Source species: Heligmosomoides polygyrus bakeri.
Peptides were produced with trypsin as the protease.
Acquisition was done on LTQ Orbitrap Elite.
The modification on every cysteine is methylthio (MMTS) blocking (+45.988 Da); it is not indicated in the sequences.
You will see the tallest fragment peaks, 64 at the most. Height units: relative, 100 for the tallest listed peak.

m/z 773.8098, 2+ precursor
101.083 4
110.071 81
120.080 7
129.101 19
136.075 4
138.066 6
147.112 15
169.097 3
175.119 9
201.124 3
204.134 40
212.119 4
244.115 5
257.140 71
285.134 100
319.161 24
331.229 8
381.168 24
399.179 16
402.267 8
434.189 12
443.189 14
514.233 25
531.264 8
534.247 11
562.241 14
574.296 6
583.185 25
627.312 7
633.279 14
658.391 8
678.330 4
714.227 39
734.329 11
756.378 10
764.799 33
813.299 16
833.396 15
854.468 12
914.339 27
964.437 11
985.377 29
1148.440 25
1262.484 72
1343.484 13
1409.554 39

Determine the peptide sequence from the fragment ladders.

The 2+ precursor ion, m/z 773.8098, has neutral mass 1545.605 Da.

Reading from the C-terminal end, the y series starts at water plus a proton (19.018):
y1 147.112: +128.094 = K
y2 204.134: +57.022 = G
y3 319.161: +115.027 = D
y4 434.189: +115.028 = D
y5 583.185: +148.996 = C(+45.99)
y6 714.227: +131.042 = M
y7 813.299: +99.072 = V
y8 914.339: +101.040 = T
y9 985.377: +71.038 = A
y10 1148.440: +163.063 = Y
y11 1262.484: +114.044 = N
y12 1409.554: +147.070 = F
From the final y ion to the full peptide (MH+): 137.06 = H

Start at 1.007 (a proton) and follow the b series from the N-terminus:
b2 285.134: +284.127 = a gap that could be F + H
b3 399.179: +114.045 = N
b4 562.241: +163.062 = Y
b5 633.279: +71.038 = A
b6 734.329: +101.050 = T
b7 833.396: +99.067 = V
b8 964.437: +131.041 = M
b ion 1343.484: +379.047 = a gap, left open
The last b ion falls 185.12 short of MH+ minus water, which corresponds to a gap that could be G + K

The matched sequence, HFNYATVMCDDGK, has a theoretical mass of 1545.605 Da.

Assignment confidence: very high
Explained peaks:
ion	m/z
y1+	147.112
y2+	204.134
y3+	319.161
y4+	434.189
y5+	583.185
y6+	714.227
y7+	813.299
y8+	914.339
y9+	985.377
y10+	1148.440
y11+	1262.484
y12+	1409.554
b2+	285.134
b3+	399.179
b4+	562.241
b5+	633.279
b6+	734.329
b7+	833.396
b8+	964.437
b11+	1343.484
y1-H2O+	129.101
b3-H2O+	381.168
a2+	257.140
a4+	534.247
parent-H2O++	764.799
internal TV	201.124
imm H	110.071
imm F	120.080
imm Y	136.075